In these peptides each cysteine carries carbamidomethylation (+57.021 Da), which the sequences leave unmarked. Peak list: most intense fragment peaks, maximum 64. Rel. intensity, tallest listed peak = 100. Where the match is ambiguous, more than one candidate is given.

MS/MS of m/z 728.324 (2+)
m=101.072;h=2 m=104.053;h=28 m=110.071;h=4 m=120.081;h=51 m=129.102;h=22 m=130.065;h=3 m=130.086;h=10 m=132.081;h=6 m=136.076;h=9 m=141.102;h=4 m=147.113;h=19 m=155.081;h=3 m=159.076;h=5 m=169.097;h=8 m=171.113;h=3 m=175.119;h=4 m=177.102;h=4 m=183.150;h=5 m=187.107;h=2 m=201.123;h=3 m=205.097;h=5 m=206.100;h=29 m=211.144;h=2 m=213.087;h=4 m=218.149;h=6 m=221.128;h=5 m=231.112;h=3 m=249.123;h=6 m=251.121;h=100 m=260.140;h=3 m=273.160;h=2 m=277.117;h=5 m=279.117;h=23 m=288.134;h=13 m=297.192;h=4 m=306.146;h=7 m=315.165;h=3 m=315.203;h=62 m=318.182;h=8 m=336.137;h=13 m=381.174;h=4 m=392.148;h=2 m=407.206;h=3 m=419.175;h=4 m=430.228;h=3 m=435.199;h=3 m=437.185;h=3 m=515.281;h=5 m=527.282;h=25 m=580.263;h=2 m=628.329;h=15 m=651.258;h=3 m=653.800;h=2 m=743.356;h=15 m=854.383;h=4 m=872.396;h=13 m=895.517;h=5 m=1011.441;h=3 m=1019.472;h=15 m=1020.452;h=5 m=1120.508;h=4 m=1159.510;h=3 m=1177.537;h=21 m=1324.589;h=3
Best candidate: MFGTFEDTPDPAK 0.99
Modifications: none | Elemental formula: C65H94N14O22S | Theoretical neutral mass: 1454.6388 Da | Observed mass: 1454.633 Da | Order not fixed by the main ion series: M1-F2
Interpreted peaks:
  104.053 immonium M
  120.081 immonium F
  129.102 y1-H2O
  130.086 y1-NH3
  141.102 internal PA-CO
  147.113 y1
  159.076 internal GT
  169.097 internal PA
  177.102 internal FG-CO
  201.123 y2-NH3
  205.097 internal FG
  213.087 internal PD
  218.149 y2
  221.128 internal TF-CO
  231.112 internal TF-H2O
  249.123 internal TF
  251.121 a2
  277.117 internal FE
  279.117 b2
  288.134 internal FGT-H2O
  297.192 y3-H2O
  306.146 internal FGT
  315.203 y3
  336.137 b3
  381.174 internal PDPA
  419.175 b4-H2O
  430.228 y4
  437.185 b4
  527.282 y5
  580.263 y11-H2O++
  628.329 y6
  653.800 y12-H2O++
  743.356 y7
  854.383 y8-H2O
  872.396 y8
  1019.472 y9
  1120.508 y10
  1177.537 y11

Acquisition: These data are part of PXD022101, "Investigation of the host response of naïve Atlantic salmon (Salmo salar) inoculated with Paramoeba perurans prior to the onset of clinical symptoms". Species of origin: Salmo salar. Conditions of this sample: material: blood serum. Digestion enzyme: trypsin. The measurements used Q Exactive as the mass spectrometer and HCD for fragmentation.